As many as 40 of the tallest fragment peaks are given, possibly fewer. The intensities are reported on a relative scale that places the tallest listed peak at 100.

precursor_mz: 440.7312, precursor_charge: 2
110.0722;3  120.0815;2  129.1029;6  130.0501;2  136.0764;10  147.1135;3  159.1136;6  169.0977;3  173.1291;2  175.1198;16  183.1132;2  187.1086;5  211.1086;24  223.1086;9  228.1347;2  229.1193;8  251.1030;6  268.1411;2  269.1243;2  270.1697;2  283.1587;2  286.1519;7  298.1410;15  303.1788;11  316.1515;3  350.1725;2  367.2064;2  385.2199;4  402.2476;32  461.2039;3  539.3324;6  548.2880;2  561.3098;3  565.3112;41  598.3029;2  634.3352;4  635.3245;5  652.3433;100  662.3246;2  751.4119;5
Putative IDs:
1. (ac)-SVSYVQR (99%)
Calculated monoisotopic mass: 879.4450 Da
Share of listed intensity explained: 89%
Order not fixed by the main ion series: none
Peak assignments:
175.1198: y1
303.1788: y2
402.2476: y3
565.3112: y4
283.1587: y4(2+)
652.3433: y5
751.4119: y6
130.0501: b1
229.1193: b2
316.1515: b3
286.1519: y2-NH3
385.2199: y3-NH3
548.2880: y4-NH3
634.3352: y5-H2O
367.2064: y6-H2O(2+)
211.1086: b2-H2O
298.1410: b3-H2O
461.2039: b4-H2O
159.1136: int VS-CO
169.0977: int VS-H2O
187.1086: int VS
223.1086: int SY-CO
228.1347: int VQ
251.1030: int SY
350.1725: int VSY
136.0764: immonium Y

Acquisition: Source species: Homo sapiens. The proteins were cleaved with trypsin. Precursors were fragmented using HCD.